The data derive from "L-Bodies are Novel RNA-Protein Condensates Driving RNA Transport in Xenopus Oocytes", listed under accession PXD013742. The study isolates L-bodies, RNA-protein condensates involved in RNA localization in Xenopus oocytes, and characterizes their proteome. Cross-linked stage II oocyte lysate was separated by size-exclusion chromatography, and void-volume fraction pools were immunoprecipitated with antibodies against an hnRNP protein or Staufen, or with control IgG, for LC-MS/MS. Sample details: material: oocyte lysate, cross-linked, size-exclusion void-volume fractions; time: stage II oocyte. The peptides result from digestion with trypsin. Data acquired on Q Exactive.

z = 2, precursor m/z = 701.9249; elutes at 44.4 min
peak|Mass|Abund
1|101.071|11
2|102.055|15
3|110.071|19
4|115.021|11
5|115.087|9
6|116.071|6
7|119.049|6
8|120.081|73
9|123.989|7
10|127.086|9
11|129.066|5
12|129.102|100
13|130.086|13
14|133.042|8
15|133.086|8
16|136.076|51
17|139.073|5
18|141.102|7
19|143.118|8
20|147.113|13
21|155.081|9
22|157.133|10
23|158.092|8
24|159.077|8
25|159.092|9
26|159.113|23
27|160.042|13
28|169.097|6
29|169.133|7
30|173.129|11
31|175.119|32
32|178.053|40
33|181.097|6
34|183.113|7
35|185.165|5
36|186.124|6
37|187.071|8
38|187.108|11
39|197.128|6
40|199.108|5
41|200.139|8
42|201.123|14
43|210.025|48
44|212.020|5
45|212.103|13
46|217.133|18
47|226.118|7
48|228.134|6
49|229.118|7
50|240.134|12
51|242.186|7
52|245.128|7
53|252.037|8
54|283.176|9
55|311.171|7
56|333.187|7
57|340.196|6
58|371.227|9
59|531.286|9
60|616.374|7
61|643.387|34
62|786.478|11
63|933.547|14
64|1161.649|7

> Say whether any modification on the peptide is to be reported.
Negative.

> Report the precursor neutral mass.
1401.835 Da, calculated as (m/z − 1.00728) × 2.

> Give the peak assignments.
* 175.119 = y1
* 616.374 = y6
* 786.478 = y8
* 933.547 = y9
* 1161.649 = y11
* 242.186 = b2
* 371.227 = b3
* 158.092 = y1-NH3
* 102.055 = E immonium
* 120.081 = F immonium

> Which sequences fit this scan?
LKEVFGIAGTVLR (prob. 98%)

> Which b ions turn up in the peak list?
b2 and b3.